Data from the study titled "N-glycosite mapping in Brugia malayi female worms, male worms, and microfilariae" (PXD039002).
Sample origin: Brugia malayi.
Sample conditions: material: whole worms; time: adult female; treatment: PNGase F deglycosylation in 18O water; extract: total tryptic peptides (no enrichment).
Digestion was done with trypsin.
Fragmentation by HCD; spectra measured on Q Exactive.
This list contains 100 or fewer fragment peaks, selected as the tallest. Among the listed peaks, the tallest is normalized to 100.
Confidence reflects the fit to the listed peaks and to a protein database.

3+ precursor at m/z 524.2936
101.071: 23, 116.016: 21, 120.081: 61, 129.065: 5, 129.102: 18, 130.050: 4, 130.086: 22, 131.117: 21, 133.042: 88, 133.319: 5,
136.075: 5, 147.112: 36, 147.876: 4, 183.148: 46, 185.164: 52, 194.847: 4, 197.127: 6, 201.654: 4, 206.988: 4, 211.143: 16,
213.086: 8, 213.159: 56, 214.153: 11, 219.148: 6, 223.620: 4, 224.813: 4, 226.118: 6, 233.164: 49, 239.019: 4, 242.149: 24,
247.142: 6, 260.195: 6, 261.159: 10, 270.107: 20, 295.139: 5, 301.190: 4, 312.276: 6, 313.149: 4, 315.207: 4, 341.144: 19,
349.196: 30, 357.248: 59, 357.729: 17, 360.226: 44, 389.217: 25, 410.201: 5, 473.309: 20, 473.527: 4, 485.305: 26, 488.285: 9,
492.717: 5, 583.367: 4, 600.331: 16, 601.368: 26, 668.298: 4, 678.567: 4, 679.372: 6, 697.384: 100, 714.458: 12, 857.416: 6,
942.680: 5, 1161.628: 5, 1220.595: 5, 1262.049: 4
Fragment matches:
imm Q	101.071
imm F	120.081
internal-GA	129.065
y1-H2O	129.102
y1-NH3	130.086
imm C(cam)	133.042
y1	147.112
internal-PI-CO	183.148
a2	185.164
internal-PI	211.143
internal-PD	213.086
b2	213.159
internal-IQ-CO	214.153
internal-VF-CO	219.148
internal-GAP	226.118
internal-FI-CO	233.164
internal-IQ	242.149
internal-VF	247.142
y2	260.195
internal-FI	261.159
internal-PDG	270.107
internal-PDGA	341.144
y7 2+	349.196
y3	357.248
b3	360.226
internal-FIQ	389.217
b4	473.309
y5	485.305
internal-VFIQ	488.285
y6	600.331
b5	601.368
y7-H2O	679.372
y7	697.384
b6	714.458
y8	857.416
Sequence: IVFIQLC[Carbamidomethyl]PDGAPIK (prob. 0.99)
Mods: carbamidomethylation on C7
Elemental formula: C73H119N17O19S
Bonds covered: 11 of 13
Residues the ladder does not order: I1-V2, G10-A11